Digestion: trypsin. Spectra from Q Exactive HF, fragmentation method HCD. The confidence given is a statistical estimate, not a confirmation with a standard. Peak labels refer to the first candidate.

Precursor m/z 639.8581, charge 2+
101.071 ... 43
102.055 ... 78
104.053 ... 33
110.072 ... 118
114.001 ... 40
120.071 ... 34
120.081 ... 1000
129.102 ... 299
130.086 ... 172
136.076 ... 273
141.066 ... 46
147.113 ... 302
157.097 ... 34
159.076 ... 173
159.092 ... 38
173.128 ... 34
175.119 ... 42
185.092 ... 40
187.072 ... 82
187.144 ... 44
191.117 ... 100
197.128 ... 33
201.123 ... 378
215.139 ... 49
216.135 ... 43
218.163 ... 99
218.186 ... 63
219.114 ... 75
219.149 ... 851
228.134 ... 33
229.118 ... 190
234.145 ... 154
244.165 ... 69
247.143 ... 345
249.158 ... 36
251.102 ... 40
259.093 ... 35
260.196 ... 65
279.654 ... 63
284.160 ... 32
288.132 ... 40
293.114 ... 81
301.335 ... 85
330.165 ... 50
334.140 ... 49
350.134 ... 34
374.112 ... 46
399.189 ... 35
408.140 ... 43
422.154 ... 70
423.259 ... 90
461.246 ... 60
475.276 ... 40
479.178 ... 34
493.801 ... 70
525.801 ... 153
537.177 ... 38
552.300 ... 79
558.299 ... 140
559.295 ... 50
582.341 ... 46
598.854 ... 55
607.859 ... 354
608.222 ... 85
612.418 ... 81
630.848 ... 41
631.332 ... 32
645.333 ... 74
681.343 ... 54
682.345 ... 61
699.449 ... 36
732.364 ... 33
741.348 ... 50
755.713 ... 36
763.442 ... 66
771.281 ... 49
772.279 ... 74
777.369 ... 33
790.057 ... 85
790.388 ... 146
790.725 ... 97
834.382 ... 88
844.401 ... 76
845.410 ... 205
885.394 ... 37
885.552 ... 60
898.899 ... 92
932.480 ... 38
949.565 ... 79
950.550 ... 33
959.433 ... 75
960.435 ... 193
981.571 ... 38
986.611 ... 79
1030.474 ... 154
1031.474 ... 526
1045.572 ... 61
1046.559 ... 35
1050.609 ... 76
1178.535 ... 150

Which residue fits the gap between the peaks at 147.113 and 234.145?
The match is serine (S): gap 87.032, residue mass 87.032.

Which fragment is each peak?
147.113  y1
234.145  y2
763.442  y6
475.276  y8(2+)
1050.609  y9
525.801  y9(2+)
582.341  y10(2+)
229.118  b2
330.165  b3
932.480  b8
1045.572  b9
129.102  y1-H2O
130.086  y1-NH3
216.135  y2-H2O
699.449  y6-CH4SO
885.552  y8-CH4SO
493.801  y9-CH4SO(2+)
399.189  b4-H2O
981.571  b9-CH4SO
558.299  b10-NH3(2+)
201.123  a2
607.859  p-CH4SO(2+)
630.848  p-H2O(2+)
104.053  M immonium

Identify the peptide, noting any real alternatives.
1. DLTSVM[+15.9949]RLLSK: confident
Further peaks fit a co-eluting peptide: VFADYEEYIK, 2+, precursor 638.81. Ions: b2 247.143, y2 260.196, y3 423.259, y4 552.300, y5 681.343, y6 844.401, y7 959.433, y8 1030.474